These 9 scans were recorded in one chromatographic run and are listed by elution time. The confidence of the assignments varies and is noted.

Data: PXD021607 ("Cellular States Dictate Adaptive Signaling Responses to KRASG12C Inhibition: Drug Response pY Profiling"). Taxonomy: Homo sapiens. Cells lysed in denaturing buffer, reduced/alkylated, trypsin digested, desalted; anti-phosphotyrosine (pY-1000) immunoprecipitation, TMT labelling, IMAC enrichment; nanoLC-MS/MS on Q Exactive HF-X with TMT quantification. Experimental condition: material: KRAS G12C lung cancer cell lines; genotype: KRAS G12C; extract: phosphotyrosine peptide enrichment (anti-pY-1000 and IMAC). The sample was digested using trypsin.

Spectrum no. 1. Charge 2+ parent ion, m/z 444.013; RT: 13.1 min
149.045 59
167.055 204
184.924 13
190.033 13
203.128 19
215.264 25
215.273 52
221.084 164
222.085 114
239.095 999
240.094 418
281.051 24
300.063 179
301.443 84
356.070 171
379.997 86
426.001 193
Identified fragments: nothing assigned
Best match: unknown

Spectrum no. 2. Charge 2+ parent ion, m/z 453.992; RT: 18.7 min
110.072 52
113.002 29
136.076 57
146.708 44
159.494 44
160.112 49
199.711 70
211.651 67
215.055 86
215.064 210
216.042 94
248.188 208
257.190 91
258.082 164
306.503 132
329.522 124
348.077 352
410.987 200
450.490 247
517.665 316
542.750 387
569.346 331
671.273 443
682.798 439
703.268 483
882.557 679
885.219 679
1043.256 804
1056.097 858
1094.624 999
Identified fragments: nothing assigned
Best match: none found

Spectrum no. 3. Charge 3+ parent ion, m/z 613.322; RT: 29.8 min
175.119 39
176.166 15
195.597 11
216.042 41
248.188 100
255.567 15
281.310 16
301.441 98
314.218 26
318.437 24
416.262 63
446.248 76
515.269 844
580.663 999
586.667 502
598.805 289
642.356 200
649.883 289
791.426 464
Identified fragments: y1 = 175.119; y3 = 416.262; b2 = 446.248; b3-H3PO4 = 515.269; prec-H3PO4(3+) = 580.663; b6(2+) = 598.805; y5 = 642.356
Best match: [+229.1629]-SES[+79.9663]PK[+229.1629]EPEQLR (moderate, 80%)

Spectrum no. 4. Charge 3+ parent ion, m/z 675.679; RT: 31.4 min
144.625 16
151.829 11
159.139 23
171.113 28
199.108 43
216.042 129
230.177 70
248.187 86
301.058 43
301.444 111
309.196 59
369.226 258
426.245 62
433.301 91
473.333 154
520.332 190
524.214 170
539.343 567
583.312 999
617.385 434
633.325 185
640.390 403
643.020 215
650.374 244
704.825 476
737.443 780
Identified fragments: internal LG = 171.113; immonium Y(ph) = 216.042; y4(2+) = 309.196; y2 = 433.301; y3 = 520.332; b8(2+) = 583.312; y4 = 617.385; prec-H3PO4(3+) = 643.020; b9(2+) = 704.825
Best match: [+229.1629]-HRLDLGEDY[+79.9663]PSGK[+229.1629] (low, 60%)

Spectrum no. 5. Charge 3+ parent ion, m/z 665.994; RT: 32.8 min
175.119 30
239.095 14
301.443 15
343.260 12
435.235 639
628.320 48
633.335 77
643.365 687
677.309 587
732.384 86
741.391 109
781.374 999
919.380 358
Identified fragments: y1 = 175.119; y3 = 435.235; prec-H3PO4(3+) = 633.335; b4 = 643.365; y10(2+) = 677.309; b11(2+) = 781.374
Best match: [+229.1629]-LGQDPY[+79.9663]RLGHDPYR (high, 85%)
PTMs: a TMT 6/10/11-plex tag on the N-terminus and phosphorylation on Y6
Calculated mass: 1994.9567 Da
Share of listed intensity explained: 83%
Bond coverage: 3 of 13
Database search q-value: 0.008

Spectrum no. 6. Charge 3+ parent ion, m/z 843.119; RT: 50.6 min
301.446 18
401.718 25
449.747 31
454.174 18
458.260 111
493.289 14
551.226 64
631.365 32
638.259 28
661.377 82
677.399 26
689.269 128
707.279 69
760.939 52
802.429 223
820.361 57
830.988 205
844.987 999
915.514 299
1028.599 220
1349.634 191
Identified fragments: y7(2+) = 401.718; y8-NH3(2+) = 449.747; y8(2+) = 458.260; y5 = 631.365; y7 = 802.429; y8 = 915.514
Best match: [+229.1629]-YC[+57.0215]TVTTLSDGSVVLNGGRSRR (low, 60%)

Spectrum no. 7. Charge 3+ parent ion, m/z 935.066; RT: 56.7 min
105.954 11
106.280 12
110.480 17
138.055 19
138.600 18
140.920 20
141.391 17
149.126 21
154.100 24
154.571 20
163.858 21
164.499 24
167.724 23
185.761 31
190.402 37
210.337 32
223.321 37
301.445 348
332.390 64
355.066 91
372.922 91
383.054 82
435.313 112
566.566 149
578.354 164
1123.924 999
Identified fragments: nothing assigned
Best match: not identified

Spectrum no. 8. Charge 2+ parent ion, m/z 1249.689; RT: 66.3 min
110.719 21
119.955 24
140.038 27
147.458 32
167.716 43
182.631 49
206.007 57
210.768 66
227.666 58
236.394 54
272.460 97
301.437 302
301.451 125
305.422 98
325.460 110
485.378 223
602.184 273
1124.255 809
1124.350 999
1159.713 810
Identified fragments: nothing assigned
Best match: none found

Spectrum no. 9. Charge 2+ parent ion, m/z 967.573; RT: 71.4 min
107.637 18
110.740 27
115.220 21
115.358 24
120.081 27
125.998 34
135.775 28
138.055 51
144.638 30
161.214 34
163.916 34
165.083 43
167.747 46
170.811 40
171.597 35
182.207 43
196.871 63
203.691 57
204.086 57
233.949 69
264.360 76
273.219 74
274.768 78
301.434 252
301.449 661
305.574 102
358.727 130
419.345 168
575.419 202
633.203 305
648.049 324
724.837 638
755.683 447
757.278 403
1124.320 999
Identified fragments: nothing assigned
Best match: no reliable match